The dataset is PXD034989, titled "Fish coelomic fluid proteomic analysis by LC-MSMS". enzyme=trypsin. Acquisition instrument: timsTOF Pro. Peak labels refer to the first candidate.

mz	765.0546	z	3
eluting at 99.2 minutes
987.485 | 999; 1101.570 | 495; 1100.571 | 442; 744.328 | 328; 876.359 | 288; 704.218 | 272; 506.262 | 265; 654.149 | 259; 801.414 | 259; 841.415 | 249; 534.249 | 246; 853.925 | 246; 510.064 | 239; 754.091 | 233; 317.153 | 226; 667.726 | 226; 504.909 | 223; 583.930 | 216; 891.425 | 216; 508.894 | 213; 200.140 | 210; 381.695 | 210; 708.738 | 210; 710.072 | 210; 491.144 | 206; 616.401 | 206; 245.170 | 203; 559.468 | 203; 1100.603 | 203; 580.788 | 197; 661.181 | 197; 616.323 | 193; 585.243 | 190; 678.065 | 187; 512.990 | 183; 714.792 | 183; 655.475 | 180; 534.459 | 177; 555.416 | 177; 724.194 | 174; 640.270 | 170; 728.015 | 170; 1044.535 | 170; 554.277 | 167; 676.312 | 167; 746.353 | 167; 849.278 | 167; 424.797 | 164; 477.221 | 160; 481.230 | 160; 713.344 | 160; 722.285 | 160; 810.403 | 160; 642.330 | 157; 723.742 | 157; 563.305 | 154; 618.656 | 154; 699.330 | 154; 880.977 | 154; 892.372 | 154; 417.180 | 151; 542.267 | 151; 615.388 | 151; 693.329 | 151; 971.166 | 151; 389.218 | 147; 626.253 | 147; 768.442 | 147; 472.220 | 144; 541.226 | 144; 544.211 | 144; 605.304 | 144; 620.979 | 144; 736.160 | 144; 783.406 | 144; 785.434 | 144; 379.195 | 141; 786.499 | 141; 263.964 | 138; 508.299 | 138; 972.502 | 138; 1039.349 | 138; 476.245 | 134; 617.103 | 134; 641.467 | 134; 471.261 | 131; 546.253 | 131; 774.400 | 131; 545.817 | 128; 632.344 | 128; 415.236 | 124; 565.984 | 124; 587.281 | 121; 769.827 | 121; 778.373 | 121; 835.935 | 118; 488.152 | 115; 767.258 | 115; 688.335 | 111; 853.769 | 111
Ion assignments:
a5	506.262
b5	534.249
y9-NH3++	542.267
b6-H2O	587.281
b6	605.304
b7-H2O	688.335
y6	785.434
b8-H2O	801.414
y14-H2O++	835.935
y8	987.485
y9	1100.571
y9 isotope	1101.570
Interpretation: GITDFATIM(ox)NILSDWQNLPK - very likely
Modifications: oxidation on M9; Elemental formula: C103H161N25O32S; Matched intensity: 19%; Measured neutral mass: 2292.142 Da; Residues whose order the peaks leave open: G1-F5, T7-I11, S13-D14, W15-K20